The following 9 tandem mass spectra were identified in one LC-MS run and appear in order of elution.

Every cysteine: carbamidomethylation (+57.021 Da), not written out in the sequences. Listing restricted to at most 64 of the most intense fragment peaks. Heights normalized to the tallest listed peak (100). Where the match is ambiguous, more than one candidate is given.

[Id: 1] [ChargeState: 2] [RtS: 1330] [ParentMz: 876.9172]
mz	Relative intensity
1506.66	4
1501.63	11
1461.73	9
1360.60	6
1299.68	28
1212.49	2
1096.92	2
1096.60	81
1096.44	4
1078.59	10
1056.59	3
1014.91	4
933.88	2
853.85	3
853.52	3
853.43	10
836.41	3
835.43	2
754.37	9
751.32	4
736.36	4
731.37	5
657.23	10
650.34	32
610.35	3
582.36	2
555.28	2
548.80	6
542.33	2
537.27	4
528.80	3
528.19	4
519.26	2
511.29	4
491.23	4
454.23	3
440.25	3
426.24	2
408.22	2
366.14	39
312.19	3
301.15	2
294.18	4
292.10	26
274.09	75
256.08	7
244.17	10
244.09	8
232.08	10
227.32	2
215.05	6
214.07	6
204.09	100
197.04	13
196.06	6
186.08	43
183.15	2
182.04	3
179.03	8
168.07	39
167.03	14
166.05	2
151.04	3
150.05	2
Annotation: 168.07 [HexNAc-2H2O], 186.08 [HexNAc-H2O], 204.09 [HexNAc], 244.09 [b2], 244.17 [y2], 274.09 [NeuAc-H2O], 292.10 [NeuAc], 294.18 [int PLT-18], 301.15 [int TQA], 312.19 [int PLT], 366.14 [HexHexNAc], 426.24 [a4], 440.25 [int PLTQ], 454.23 [b4], 511.29 [int PLTQA], 537.27 [b5-18], 542.33 [y5], 548.80 [Y0^2], 555.28 [b5], 610.35 [int PLTQAV], 650.34 [Y1^2], 657.23 [HexHexNAcNeuAc], 736.36 [b7-18], 754.37 [b7], 835.43 [b8-18], 836.41 [b8-17], 853.43 [b8], 853.52 [y8], 1096.60 [Y0], 1299.68 [Y1]
Suggested sequence: ENPLT[Glycan:O-HexNAc1Hex1NeuAc1]QAVPK
Estimated confidence: 90%

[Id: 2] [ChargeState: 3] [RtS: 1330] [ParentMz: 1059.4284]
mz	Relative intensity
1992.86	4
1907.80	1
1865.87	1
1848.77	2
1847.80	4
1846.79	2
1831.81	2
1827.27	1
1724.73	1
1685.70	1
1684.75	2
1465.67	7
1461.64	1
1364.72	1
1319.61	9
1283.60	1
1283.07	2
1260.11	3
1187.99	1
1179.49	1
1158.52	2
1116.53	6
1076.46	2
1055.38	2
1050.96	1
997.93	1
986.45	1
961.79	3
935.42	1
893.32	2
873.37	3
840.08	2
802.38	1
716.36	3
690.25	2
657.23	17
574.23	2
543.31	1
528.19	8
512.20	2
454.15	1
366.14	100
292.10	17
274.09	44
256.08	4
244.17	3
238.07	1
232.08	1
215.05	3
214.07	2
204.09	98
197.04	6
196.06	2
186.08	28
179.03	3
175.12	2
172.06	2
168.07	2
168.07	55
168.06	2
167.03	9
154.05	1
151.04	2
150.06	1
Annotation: 168.07 [HexNAc-2H2O], 186.08 [HexNAc-H2O], 204.09 [HexNAc], 244.17 [y2], 274.09 [NeuAc-H2O], 292.10 [NeuAc], 366.14 [HexHexNAc], 512.20 [HexHexNAcFuc], 528.19 [Hex2HexNAc], 543.31 [y5], 574.23 [b5], 657.23 [HexHexNAcNeuAc], 873.37 [b8], 1116.53 [Y0], 1319.61 [Y1], 1465.67 [Y1+Fuc], 1684.75 [Y3], 1846.79 [Y4], 1847.80 [Y4 isotope]
Suggested sequence: N[Glycan:HexNAc4Hex5Fuc1NeuAc1]ECGILADPK
Estimated confidence: 90%

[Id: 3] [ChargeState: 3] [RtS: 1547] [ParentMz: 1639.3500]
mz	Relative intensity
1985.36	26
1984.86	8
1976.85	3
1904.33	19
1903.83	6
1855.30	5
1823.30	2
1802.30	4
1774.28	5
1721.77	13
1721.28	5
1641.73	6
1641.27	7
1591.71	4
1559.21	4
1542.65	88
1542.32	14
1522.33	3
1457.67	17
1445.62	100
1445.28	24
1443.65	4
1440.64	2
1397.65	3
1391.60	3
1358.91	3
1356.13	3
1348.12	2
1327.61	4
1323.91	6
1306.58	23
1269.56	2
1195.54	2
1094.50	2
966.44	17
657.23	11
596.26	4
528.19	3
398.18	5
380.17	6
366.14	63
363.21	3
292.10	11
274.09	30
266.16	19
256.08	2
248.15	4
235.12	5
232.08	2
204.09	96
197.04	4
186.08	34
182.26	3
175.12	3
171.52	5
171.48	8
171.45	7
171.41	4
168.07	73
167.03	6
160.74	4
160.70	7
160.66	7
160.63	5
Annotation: 168.07 [HexNAc-2H2O], 175.12 [y1], 186.08 [HexNAc-H2O], 204.09 [HexNAc], 235.12 [int PH], 266.16 [int HK], 274.09 [NeuAc-H2O], 292.10 [NeuAc], 363.21 [int PHK], 366.14 [HexHexNAc], 380.17 [b3-18], 398.18 [b3], 528.19 [Hex2HexNAc], 596.26 [y4], 657.23 [HexHexNAcNeuAc], 966.44 [y7], 1306.58 [y11], 1356.13 [Y0^2], 1443.65 [y12], 1457.67 [Y1^2], 1559.21 [Y2^2], 1802.30 [Y5^2]
Suggested sequence: YPHKPEINSTTHPGADLQENFCR with an N-glycan of composition HexNAc4Hex5NeuAc2 (+2204.772 Da) (unlocalised)
Estimated confidence: 90%

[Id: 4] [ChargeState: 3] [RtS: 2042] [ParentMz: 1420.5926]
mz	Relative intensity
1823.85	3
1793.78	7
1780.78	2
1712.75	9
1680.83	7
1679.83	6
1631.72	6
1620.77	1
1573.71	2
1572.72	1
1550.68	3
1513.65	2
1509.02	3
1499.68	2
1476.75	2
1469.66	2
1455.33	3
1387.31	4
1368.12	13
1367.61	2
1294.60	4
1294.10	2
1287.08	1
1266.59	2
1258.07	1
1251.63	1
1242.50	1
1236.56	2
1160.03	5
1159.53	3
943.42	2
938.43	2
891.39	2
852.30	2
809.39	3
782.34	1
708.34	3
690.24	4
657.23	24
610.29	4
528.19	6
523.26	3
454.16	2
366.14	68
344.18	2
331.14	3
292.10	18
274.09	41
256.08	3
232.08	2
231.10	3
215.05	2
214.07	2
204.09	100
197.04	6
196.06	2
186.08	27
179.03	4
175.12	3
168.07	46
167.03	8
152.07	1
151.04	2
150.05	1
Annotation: 168.07 [HexNAc-2H2O], 175.12 [y1], 186.08 [HexNAc-H2O], 204.09 [HexNAc], 231.10 [b2], 344.18 [b3], 366.14 [HexHexNAc], 523.26 [y4], 528.19 [Hex2HexNAc], 708.34 [y6], 809.39 [y7], 938.43 [y8], 1236.56 [b12], 1266.59 [Y0^2], 1368.12 [Y1^2], 1469.66 [Y2^2], 1550.68 [Y3^2], 1620.77 [y15], 1631.72 [Y4^2], 1712.75 [Y5^2]
Suggested sequence: TELFSSSCPGGIMLNETGQGYQR with an N-glycan of about 1728 Da, composition not settled
Estimated confidence: 90%

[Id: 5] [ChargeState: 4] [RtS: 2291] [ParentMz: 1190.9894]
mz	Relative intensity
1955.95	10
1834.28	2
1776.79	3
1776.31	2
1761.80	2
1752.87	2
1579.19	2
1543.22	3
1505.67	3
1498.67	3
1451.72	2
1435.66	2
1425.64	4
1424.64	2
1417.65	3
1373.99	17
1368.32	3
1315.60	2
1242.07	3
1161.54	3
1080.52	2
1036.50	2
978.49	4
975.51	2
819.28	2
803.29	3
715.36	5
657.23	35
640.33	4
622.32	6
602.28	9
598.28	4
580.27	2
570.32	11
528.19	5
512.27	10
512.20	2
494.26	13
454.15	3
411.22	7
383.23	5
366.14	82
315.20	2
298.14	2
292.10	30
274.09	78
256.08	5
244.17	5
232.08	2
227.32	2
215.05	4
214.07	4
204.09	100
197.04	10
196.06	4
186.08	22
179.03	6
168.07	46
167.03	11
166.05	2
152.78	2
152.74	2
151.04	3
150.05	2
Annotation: 168.07 [HexNAc-2H2O], 186.08 [HexNAc-H2O], 204.09 [HexNAc], 274.09 [NeuAc-H2O], 292.10 [NeuAc], 366.14 [HexHexNAc], 512.20 [HexHexNAcFuc], 528.19 [Hex2HexNAc], 602.28 [y5], 657.23 [HexHexNAcNeuAc], 715.36 [y6], 975.51 [y8], 978.49 [Y1^2], 1242.07 [Y4^2], 1752.87 [Y0], 1955.95 [Y1]
Suggested sequence: YTGN[Glycan:HexNAc5Hex6Fuc1NeuAc3]ASALFILPDQDK isolated at M+1
Estimated confidence: 90%

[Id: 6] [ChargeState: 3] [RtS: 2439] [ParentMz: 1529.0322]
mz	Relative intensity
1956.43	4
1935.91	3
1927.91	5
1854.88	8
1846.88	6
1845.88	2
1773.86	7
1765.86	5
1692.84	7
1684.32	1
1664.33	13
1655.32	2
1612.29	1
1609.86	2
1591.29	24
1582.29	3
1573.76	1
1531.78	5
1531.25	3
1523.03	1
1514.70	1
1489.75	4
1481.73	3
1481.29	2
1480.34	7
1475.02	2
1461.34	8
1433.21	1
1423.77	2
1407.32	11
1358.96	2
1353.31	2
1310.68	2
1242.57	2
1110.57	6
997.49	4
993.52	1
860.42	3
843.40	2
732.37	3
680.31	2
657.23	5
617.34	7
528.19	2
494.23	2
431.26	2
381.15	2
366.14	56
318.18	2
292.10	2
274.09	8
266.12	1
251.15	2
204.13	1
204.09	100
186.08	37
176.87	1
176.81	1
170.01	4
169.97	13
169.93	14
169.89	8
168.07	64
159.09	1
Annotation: 159.09 [immonium W], 168.07 [HexNAc-2H2O], 186.08 [HexNAc-H2O], 204.09 [HexNAc], 204.13 [y2], 251.15 [int LH], 266.12 [int HQ], 318.18 [y3], 366.14 [HexHexNAc], 381.15 [int HQD], 431.26 [y4], 494.23 [int LHQD], 528.19 [Hex2HexNAc], 617.34 [y5], 732.37 [y6], 843.40 [y7-17], 860.42 [y7], 997.49 [y8], 1110.57 [y9], 1310.68 [y11], 1423.77 [y12], 1489.75 [Y0^2], 1591.29 [Y1^2], 1609.86 [y14], 1664.33 [Y1+Fuc^2], 1692.84 [Y2^2], 1765.86 [Y2+Fuc^2], 1773.86 [Y3^2], 1854.88 [Y4^2], 1935.91 [Y5^2]
Suggested sequence: EEQYN[Glycan:HexNAc4Hex4Fuc1]STYRVVSVLTVLHQDWLNGK
Estimated confidence: 90%

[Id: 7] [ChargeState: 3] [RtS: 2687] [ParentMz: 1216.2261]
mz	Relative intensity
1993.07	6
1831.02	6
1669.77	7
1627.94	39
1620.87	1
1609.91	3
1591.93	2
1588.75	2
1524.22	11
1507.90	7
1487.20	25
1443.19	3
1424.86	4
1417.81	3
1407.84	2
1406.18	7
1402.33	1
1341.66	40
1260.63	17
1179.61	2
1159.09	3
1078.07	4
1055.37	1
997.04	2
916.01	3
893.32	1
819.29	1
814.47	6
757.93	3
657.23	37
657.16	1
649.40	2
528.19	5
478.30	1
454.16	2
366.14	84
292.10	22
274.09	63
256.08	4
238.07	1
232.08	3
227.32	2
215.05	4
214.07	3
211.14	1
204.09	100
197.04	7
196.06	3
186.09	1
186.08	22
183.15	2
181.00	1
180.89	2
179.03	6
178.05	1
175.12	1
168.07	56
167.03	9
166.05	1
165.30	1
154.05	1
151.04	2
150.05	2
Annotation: 168.07 [HexNAc-2H2O], 175.12 [y1], 183.15 [a2], 186.08 [HexNAc-H2O], 186.09 [int AN], 204.09 [HexNAc], 211.14 [b2], 274.09 [NeuAc-H2O], 292.10 [NeuAc], 366.14 [HexHexNAc], 478.30 [b5], 528.19 [Hex2HexNAc], 649.40 [y5], 657.23 [HexHexNAcNeuAc], 814.47 [Y1^2], 916.01 [Y2^2], 997.04 [Y3^2], 1078.07 [Y4^2], 1159.09 [Y5^2], 1424.86 [Y0], 1627.94 [Y1], 1831.02 [Y2], 1993.07 [Y3]
Suggested sequence: LPPGLLANFTLLR carrying about 2222 Da of N-glycan of unsettled composition
Estimated confidence: 90%

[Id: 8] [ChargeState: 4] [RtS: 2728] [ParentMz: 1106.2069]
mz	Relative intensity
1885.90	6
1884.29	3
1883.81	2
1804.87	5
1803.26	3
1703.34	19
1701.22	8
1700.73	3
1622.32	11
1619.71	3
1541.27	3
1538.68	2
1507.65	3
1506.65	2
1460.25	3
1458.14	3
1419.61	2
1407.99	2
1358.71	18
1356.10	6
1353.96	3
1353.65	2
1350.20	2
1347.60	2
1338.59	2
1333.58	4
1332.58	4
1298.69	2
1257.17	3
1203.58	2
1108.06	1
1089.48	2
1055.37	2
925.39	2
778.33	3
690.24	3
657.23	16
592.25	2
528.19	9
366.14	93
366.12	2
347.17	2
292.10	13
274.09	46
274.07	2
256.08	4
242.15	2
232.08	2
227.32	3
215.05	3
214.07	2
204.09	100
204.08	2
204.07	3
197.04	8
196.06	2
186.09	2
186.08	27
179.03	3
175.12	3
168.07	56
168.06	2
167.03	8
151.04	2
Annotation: 168.07 [HexNAc-2H2O], 175.12 [y1], 186.08 [HexNAc-H2O], 204.09 [HexNAc], 242.15 [b2], 274.09 [NeuAc-H2O], 292.10 [NeuAc], 347.17 [y3], 366.14 [HexHexNAc], 528.19 [Hex2HexNAc], 592.25 [y5], 657.23 [HexHexNAcNeuAc], 778.33 [y6], 925.39 [y7], 1332.58 [y10], 1333.58 [y10 isotope], 1356.10 [Y1^2], 1419.61 [y11], 1506.65 [y12], 1507.65 [y12 isotope], 1538.68 [Y3^2], 1619.71 [Y4^2], 1700.73 [Y5^2], 1701.22 [Y5^2 isotope]
Suggested sequence: QLEEFLN[Glycan:HexNAc4Hex5NeuAc1]QSSPFYFWMNGDR
Estimated confidence: 90%

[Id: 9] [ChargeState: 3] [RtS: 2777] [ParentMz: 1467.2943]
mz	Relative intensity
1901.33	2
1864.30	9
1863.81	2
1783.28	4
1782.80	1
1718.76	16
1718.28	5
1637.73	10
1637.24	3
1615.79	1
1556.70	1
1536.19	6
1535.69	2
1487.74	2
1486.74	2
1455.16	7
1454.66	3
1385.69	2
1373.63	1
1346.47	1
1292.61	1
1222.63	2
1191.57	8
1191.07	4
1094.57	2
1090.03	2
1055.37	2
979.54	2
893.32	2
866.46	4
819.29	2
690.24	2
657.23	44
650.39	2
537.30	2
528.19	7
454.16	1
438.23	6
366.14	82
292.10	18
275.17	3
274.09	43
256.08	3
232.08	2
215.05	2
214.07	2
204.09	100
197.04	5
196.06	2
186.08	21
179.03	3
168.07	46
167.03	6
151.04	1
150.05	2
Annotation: 168.07 [HexNAc-2H2O], 186.08 [HexNAc-H2O], 204.09 [HexNAc], 274.09 [NeuAc-H2O], 275.17 [y3], 292.10 [NeuAc], 366.14 [HexHexNAc], 438.23 [y4], 528.19 [Hex2HexNAc], 537.30 [y5], 650.39 [y6], 657.23 [HexHexNAcNeuAc], 866.46 [y8], 979.54 [y9], 1094.57 [y10], 1191.07 [Y1^2], 1191.57 [Y1^2 isotope], 1222.63 [y11], 1292.61 [Y2^2], 1373.63 [Y3^2], 1385.69 [y12], 1454.66 [Y4^2], 1455.16 [Y4^2 isotope], 1486.74 [y13], 1487.74 [y13 isotope], 1535.69 [Y5^2], 1536.19 [Y5^2 isotope], 1615.79 [y14]
Suggested sequence: SLTFNETYQDISELVYGAK, glycosylated (about 2222 Da of glycan, composition uncertain)
Estimated confidence: 90%

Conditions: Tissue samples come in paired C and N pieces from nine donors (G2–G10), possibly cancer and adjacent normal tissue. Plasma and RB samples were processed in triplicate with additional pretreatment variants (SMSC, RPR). Sample details: material: plasma. Protein cleavage by trypsin. Method used for fragmentation: HCD.